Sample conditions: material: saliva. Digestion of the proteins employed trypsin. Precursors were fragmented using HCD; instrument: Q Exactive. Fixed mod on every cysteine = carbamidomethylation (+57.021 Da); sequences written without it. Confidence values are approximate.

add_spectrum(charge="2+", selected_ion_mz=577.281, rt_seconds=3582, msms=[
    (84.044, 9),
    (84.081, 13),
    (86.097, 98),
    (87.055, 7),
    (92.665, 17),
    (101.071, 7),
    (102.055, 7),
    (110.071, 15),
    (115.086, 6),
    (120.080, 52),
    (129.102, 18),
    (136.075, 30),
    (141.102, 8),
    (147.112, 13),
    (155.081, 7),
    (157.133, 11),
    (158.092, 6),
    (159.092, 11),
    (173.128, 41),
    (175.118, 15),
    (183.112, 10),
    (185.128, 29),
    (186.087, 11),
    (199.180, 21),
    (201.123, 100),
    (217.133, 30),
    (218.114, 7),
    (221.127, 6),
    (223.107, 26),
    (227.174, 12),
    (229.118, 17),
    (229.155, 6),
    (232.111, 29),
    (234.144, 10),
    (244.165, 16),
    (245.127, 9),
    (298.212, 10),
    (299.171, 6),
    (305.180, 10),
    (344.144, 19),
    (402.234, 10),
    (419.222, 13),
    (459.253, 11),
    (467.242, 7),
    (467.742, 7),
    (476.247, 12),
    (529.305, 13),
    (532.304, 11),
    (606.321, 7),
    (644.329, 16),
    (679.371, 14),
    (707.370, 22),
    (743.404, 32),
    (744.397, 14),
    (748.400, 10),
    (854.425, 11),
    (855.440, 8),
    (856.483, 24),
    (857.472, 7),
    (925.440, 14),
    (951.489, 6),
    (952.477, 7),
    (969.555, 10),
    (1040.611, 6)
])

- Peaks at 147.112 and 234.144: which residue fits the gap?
  The gap comes to 87.032. The residue that fits is serine (S), residue mass 87.032.

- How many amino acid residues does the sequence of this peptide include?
  10 residues.

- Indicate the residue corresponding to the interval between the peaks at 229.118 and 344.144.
  The observed gap, 115.026, agrees with the residue mass of aspartate (D), 115.027.

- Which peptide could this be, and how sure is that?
  1) DLDMFINASK, firm

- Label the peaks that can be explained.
  84.081 → K-NH3 immonium
86.097 → L/I immonium
87.055 → N immonium
120.080 → F immonium
129.102 → y1-H2O
147.112 → y1
201.123 → a2
229.118 → b2
234.144 → y2
299.171 → internal INA
305.180 → y3
344.144 → b3
419.222 → y4
532.304 → y5
679.371 → y6
925.440 → y8